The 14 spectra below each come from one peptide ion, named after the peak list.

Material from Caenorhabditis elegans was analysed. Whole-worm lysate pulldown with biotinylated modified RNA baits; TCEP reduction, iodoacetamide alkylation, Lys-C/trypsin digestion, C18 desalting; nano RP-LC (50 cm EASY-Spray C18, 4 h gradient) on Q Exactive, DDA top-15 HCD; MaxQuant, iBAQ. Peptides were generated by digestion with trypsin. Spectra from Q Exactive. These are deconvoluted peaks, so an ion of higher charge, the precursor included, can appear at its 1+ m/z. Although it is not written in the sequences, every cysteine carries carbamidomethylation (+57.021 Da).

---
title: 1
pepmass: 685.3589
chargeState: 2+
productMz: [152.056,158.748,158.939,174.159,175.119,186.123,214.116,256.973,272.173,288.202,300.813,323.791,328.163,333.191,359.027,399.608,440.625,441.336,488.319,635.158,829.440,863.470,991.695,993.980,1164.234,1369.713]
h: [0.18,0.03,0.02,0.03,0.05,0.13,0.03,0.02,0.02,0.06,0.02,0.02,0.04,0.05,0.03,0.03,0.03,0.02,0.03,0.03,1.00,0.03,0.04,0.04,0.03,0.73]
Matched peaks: y1 175.12; int GK 186.12; a3 328.16; int FGK 333.19; y4 488.32; y7 829.44; precursor 1369.71
Leading candidate: [Gln->pyro-Glu]-QPFGKPEDLLSR
ID confidence: probable
Neutral mass: 1368.703 Da
Order not shown by the fragments: Q1-K5, P6-D8, L9-S11

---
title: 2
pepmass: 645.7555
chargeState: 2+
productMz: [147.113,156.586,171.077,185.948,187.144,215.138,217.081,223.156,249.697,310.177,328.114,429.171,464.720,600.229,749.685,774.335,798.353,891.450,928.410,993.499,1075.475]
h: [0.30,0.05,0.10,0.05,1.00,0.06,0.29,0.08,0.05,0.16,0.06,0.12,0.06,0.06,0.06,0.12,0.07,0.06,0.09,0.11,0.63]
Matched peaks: y1 147.11; b2 217.08; y2 310.18; b3-H2O 328.11; y6 798.35
Leading candidate: TDEM[Oxidation]ETEEYK
ID confidence: probable
Neutral mass: 1289.496 Da
Order not shown by the fragments: T1-D2, E3-M4, E5-E8

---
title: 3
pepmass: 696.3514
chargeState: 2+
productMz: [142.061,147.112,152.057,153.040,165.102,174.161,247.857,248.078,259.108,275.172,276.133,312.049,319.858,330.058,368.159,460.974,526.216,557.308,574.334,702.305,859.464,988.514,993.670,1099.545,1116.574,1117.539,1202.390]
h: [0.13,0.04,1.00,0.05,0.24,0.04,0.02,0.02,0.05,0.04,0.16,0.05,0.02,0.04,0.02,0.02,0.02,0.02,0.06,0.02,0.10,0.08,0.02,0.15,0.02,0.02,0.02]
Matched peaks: y1 147.11; b2-NH3 259.11; y2 275.17; b2 276.13; y4-NH3 557.31; y4 574.33; y7 859.46; y8 988.51; y9-NH3 1099.55; y9 1116.57; b9 1117.54
Leading candidate: FQQEGVEWLQK
ID confidence: secure
Neutral mass: 1390.688 Da
Order not shown by the fragments: F1-Q2, G5-E7, W8-L9

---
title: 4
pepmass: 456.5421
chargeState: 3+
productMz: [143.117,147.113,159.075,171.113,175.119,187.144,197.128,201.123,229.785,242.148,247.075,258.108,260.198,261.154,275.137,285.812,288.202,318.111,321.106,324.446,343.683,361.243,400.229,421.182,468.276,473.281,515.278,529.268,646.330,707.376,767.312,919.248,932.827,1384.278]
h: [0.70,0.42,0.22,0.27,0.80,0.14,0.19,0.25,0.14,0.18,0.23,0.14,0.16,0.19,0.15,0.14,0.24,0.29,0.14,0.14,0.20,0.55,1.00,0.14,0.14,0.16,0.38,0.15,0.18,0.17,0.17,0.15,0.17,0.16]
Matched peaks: a2 143.12; y1 147.11; b2 171.11; int ALG 242.15; y2 261.15; int MDA 318.11; y3 421.18; y7 767.31
Leading candidate: AVMDALGSAMCNK
ID confidence: probable
Neutral mass: 1366.604 Da
Order not shown by the fragments: A1-V2, M3-L6, G7-M10

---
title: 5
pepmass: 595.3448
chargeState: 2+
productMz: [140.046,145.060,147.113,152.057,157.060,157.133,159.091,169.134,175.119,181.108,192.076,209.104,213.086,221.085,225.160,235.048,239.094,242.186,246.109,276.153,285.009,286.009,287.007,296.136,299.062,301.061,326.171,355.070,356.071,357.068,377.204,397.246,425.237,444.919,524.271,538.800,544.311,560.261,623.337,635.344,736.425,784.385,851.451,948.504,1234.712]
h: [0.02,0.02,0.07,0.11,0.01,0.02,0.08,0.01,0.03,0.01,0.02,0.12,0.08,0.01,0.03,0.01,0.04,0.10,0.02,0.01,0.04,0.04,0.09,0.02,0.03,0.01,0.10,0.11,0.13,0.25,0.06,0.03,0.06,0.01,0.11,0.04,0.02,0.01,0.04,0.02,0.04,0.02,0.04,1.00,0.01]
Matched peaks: y1 147.11; int PD 213.09; b2-NH3 225.16; b2 242.19; y2 276.15; int PDL 326.17; y3 377.20; int PDLV 425.24; y4 524.27; y9²⁺ 538.80; y5 623.34; y6 736.43; y7 851.45; y8 948.50
Leading candidate: LKPDLVFTEK
ID confidence: secure
Neutral mass: 1188.675 Da
Order not shown by the fragments: none

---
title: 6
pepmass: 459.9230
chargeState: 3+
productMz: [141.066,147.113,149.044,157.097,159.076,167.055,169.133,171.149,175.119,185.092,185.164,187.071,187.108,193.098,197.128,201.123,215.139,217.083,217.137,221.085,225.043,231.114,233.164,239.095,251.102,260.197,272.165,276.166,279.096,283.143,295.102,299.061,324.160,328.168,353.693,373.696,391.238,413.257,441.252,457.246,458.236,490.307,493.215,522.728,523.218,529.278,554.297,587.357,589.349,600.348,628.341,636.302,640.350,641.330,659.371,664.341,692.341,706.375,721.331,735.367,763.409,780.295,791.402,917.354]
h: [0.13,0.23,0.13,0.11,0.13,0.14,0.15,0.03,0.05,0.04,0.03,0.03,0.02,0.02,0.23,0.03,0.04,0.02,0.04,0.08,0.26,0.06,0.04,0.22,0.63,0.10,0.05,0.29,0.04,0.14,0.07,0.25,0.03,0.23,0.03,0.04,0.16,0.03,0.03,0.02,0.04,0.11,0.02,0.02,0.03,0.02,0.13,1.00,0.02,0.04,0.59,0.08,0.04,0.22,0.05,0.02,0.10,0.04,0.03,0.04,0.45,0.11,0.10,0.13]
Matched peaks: y1 147.11; b2 187.11; y2 260.20; int PVM 328.17; y3 391.24; int PVMI 441.25; b4 458.24; y4 490.31; b5-NH3 554.30; y5 587.36; a6 600.35; b6 628.34; a7 763.41; b7 791.40
Leading candidate: VSRDIGYPVMIK
ID confidence: secure
Neutral mass: 1376.747 Da
Order not shown by the fragments: V1-S2, R3-D4, I5-G6

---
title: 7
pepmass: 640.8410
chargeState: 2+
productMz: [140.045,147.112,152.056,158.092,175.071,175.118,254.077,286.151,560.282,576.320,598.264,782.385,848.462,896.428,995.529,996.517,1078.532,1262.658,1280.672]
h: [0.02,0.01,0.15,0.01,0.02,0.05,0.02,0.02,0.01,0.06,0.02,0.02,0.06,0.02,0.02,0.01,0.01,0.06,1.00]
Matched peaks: y1-NH3 158.09; y1 175.12; b2 286.15; y10²⁺ 576.32; y8 848.46; y9 995.53; precursor 1280.67
Leading candidate: ERFPTFGSALR
ID confidence: probable
Neutral mass: 1279.667 Da
Order not shown by the fragments: P4-L10

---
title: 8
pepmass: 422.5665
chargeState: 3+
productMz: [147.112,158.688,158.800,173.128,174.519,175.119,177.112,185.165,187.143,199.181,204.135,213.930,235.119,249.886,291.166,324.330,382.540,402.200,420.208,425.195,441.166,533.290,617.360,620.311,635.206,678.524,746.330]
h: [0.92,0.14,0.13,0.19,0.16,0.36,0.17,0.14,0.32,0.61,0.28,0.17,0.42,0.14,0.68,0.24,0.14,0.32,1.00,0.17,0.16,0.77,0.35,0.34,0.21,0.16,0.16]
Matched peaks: y1 147.11; y2 204.14; int PH 235.12; y3 291.17; y4-H2O 402.20; y4 420.21; y5 533.29; b7 620.31
Leading candidate: GAPHSVALIESGK
ID confidence: secure
Neutral mass: 1264.678 Da
Order not shown by the fragments: G1-A7

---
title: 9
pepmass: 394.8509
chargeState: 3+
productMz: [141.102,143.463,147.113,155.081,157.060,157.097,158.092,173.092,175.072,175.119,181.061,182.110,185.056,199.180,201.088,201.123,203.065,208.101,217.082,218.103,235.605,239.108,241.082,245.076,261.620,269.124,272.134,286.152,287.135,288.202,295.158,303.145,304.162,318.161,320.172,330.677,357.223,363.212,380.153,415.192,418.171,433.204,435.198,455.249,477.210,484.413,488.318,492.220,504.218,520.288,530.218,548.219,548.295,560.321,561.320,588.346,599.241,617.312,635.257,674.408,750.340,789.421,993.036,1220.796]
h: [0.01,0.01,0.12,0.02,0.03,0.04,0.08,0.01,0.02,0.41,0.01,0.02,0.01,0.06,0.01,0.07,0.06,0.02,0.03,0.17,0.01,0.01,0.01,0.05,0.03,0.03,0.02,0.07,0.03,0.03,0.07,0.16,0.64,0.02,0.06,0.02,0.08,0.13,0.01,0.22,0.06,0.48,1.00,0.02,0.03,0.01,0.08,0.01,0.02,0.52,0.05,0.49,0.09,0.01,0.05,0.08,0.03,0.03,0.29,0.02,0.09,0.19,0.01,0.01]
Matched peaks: y1-NH3 158.09; int SD-CO 175.07; y1 175.12; int SD-H2O 185.06; int LS 201.12; int SD 203.07; y3-H2O²⁺ 208.10; int DE-CO 217.08; b3²⁺ 218.10; int DE 245.08; int RD 272.13; y2-H2O 286.15; y2-NH3 287.14; b2-NH3 303.15; y2 304.16; b5²⁺ 318.16; b2 320.17; y3-H2O 415.19; b3-NH3 418.17; y3 433.20; b3 435.20; y4-H2O 530.22; y5 635.26; b6 750.34
Leading candidate: YRDLSDEER
ID confidence: secure
Neutral mass: 1181.531 Da
Order not shown by the fragments: Y1-R2

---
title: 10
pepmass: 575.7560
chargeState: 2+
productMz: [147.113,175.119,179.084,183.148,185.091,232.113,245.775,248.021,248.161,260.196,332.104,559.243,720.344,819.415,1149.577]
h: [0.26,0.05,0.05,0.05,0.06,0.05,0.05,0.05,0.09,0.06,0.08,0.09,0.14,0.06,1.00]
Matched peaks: y1 147.11; y2 248.16; b3 332.10; y6 720.34; y7 819.42
Leading candidate: GNCVDIDETK
ID confidence: probable
Neutral mass: 1149.497 Da
Order not shown by the fragments: G1-C3, D5-E8

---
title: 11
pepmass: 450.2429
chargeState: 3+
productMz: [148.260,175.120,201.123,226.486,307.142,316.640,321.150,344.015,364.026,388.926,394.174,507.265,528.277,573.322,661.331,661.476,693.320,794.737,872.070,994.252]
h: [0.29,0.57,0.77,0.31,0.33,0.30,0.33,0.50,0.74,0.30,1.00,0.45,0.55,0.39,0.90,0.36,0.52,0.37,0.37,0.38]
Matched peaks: b2 201.12; y2 307.14; y3 394.17; y6 693.32
Leading candidate: VTQTLLDAISCK
ID confidence: probable
Neutral mass: 1347.707 Da
Order not shown by the fragments: V1-T2, Q3-L6, D7-I9, C11-K12

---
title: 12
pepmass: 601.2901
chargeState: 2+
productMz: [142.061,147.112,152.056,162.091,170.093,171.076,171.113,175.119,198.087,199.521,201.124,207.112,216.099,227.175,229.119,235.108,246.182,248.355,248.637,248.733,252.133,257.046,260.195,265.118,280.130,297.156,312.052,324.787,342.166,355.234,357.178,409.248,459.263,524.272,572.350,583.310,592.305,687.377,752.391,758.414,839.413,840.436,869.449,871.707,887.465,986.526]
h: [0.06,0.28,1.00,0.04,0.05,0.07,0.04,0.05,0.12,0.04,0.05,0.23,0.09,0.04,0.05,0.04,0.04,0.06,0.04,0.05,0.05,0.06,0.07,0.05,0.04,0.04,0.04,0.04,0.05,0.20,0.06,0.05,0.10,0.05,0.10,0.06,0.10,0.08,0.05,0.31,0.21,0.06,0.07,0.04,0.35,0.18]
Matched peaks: y1 147.11; a2 207.11; b2 235.11; y2 246.18; y3 409.25; y4 524.27; y6 752.39; y7 839.41
Leading candidate: FSQSDIDYVK
ID confidence: secure
Neutral mass: 1200.566 Da
Order not shown by the fragments: F1-S2, D5-I6

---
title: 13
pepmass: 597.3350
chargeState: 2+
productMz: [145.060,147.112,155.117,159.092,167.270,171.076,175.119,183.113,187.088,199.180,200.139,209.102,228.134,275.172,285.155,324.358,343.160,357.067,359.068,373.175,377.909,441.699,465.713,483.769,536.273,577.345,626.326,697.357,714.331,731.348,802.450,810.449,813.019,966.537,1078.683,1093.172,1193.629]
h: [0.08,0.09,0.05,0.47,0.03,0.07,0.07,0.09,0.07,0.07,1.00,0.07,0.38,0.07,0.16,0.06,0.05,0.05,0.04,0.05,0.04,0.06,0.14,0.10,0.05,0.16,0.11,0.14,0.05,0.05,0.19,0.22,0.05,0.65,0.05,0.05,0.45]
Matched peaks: y1 147.11; a2 200.14; int AH 209.10; b2 228.13; y3 275.17; b3 285.16; int VDAG 343.16; y4-NH3 373.18; y10²⁺ 483.77; y6 626.33; y7 697.36; y8 810.45; y10 966.54
Leading candidate: NIGVIAHVDAGK
ID confidence: secure
Neutral mass: 1192.655 Da
Order not shown by the fragments: N1-I2, H7-D9, A10-G11

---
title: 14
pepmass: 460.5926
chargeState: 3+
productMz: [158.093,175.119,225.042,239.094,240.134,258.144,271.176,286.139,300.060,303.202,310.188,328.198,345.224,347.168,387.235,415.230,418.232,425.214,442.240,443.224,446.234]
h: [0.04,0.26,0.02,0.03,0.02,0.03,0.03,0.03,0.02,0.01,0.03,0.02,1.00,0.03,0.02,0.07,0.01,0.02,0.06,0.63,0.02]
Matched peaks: y1-NH3 158.09; y1 175.12; y3 347.17; b7²⁺ 418.23; y8-NH3²⁺ 442.24; y4 446.23
Leading candidate: THIQLLEVVGDR
ID confidence: probable
Neutral mass: 1378.756 Da
Order not shown by the fragments: T1-E7, G10-D11